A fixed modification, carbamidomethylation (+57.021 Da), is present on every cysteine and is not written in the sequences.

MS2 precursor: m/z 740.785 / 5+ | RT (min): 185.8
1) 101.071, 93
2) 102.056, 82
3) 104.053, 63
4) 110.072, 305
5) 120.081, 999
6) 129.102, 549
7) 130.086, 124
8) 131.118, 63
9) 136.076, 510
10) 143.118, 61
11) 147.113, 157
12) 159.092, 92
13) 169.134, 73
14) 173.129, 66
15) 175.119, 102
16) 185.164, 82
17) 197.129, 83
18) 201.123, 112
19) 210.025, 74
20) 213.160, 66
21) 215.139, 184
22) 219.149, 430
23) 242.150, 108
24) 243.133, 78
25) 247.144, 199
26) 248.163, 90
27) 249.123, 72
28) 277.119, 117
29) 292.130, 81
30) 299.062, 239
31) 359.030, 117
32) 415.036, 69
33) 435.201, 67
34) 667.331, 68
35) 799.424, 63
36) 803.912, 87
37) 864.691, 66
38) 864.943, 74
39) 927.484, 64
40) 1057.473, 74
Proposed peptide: VFELMTSLHTKLEGFHTQISKYFSERGDAVTK
Chance of being right: 60%
Not ruled out: another sequence or form (confidence 40%)
Precursor neutral mass: 3698.889 Da
Labelled peaks: imm(Q) at 101.071; imm(E) at 102.056; imm(M) at 104.053; imm(H) at 110.072; imm(F) at 120.081; y1-H2O at 129.102; y1-NH3 at 130.086; imm(Y) at 136.076; y1 at 147.113; y4-NH3^2 at 201.123; EL-CO internal at 215.139; a2 at 219.149; QI internal at 242.150; EL internal at 243.133; b2 at 247.144; y2 at 248.163; FE-CO internal at 249.123; FE internal at 277.119; y15^2 at 864.943; b16-NH3^2 at 927.484

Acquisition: Source species: Homo sapiens. Recorded for this sample: material: peripheral blood mononuclear cells; treatment: inflammatory stimulation; extract: cytoplasmic protein fraction; method: Q Exactive, shotgun LC-MS/MS. Enzyme used for proteolysis: trypsin. Fragmented using HCD.